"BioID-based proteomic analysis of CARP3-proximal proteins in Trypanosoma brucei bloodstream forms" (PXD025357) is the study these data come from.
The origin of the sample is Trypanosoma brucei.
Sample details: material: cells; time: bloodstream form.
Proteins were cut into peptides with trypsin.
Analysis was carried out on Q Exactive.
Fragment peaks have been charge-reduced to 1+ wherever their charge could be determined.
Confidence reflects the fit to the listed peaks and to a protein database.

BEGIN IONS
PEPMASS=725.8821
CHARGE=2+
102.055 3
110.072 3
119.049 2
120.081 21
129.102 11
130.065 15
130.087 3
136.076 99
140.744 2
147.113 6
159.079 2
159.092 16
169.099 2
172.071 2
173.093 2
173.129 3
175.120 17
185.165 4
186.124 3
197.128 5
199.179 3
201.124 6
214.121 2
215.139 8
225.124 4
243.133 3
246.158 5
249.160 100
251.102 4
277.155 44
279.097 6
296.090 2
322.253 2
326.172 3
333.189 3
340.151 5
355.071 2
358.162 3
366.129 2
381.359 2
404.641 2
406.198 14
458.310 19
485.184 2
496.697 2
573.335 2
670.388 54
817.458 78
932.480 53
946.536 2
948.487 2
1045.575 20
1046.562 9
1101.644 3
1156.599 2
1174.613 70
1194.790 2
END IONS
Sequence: YIELDFPDLVAR
Probability: 0.99
PTMs: none
Theoretical neutral mass: 1449.7504 Da
Mass error: -0.5 ppm
Matched intensity: 82%
Backbone bonds with an ion: 9 of 11
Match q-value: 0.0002
Observed mass: 1449.750 Da
Fragment annotation:
* 102.06 = E immonium
* 120.08 = F immonium
* 136.08 = Y immonium
* 175.12 = y1
* 215.14 = internal IE-CO
* 225.12 = internal IE-H2O
* 243.13 = internal IE
* 246.16 = y2
* 249.16 = a2
* 277.16 = b2
* 326.17 = internal PDL
* 340.15 = internal ELD-H2O
* 358.16 = internal ELD
* 406.20 = b3
* 458.31 = y4
* 573.34 = y5
* 670.39 = y6
* 817.46 = y7
* 932.48 = y8
* 1045.58 = y9
* 1156.60 = y10-H2O
* 1174.61 = y10